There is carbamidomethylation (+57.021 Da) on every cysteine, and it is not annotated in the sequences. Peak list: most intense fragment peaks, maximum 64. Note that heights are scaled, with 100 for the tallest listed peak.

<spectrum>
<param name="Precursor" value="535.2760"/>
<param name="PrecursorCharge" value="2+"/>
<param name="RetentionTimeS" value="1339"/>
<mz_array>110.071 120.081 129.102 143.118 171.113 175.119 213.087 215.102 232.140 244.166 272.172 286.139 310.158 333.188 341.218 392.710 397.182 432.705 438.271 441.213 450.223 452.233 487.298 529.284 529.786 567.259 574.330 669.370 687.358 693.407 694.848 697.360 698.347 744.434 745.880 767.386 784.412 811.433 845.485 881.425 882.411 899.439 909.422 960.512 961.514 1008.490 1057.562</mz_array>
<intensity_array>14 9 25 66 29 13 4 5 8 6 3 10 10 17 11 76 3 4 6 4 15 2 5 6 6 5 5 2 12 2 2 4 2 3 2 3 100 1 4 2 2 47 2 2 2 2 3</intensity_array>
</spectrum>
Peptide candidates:
1. AVDPK[Biotin]TGR, probability 90%
Molecular formula: C45H76N14O14S; Cleavages seen: 6 of 7; Protein: Serine hydroxymethyltransferase, mitochondrial (SHMT2, P34897); Position in protein: 298-305
Ion assignments:
y1: 175.119
y2: 232.140
y3: 333.188
y4: 687.358
y5: 784.412
y5^2: 392.710
y6: 899.439
y6^2: 450.223
b2: 171.113
b3: 286.139
y5-17: 767.386
y6-18: 881.425
y6-17: 882.411
y6-18^2: 441.213
a2: 143.118
int(DP): 213.087
int(VD): 215.102
int(PK[Biotin]): 452.233
int(DPK[Biotin]): 567.259

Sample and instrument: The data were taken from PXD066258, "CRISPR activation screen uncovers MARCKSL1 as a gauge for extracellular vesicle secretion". The sample was sourced from Homo sapiens. Protease for the digest: trypsin. Peptide fragmentation: HCD.